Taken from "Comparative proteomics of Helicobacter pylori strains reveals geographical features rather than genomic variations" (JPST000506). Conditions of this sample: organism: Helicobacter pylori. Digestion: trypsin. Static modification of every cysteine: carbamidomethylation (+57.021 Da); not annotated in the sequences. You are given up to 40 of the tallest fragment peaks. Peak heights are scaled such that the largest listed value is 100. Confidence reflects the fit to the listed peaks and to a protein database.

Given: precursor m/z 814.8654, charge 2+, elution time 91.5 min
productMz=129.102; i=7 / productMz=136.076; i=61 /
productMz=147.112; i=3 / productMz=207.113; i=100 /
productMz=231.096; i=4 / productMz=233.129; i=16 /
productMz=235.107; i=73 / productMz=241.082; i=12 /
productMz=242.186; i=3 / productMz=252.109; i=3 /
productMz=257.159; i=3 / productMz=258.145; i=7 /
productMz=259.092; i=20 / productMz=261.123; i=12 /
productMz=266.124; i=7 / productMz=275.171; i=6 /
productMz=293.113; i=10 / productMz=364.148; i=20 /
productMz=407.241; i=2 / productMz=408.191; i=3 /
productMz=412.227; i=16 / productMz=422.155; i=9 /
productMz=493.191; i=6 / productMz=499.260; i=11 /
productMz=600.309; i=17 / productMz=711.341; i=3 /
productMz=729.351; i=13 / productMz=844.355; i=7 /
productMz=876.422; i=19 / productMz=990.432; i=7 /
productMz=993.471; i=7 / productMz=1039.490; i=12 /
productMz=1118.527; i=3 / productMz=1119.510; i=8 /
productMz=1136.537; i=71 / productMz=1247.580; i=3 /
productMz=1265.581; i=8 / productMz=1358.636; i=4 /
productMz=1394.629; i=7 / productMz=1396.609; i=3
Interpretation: AYEEPYFETSHQK
Estimated confidence: 99%
Lower-ranked matches: nothing close
Elemental formula: C74H101N17O25 | Precursor error: +0.5 ppm | Neutral mass: 1627.716 Da | Order not shown by the fragments: A1-Y2
Interpreted peaks:
m/z 129.102: y1-H2O
m/z 136.076: immonium Y
m/z 147.112: y1
m/z 207.113: a2
m/z 231.096: int. ET
m/z 233.129: int. PY-CO
m/z 235.107: b2
m/z 241.082: int. EE-H2O
m/z 257.159: y2-H2O
m/z 258.145: y2-NH3
m/z 259.092: int. EE
m/z 261.123: int. PY
m/z 266.124: int. HQ
m/z 275.171: y2
m/z 293.113: int. YE
m/z 364.148: b3
m/z 408.191: int. PYF
m/z 412.227: y3
m/z 422.155: int. YEE
m/z 493.191: b4
m/z 499.260: y4
m/z 600.309: y5
m/z 711.341: y6-H2O
m/z 729.351: y6
m/z 876.422: y7
m/z 1039.490: y8
m/z 1118.527: y9-H2O
m/z 1119.510: y9-NH3
m/z 1136.537: y9
m/z 1247.580: y10-H2O
m/z 1265.581: y10
m/z 1394.629: y11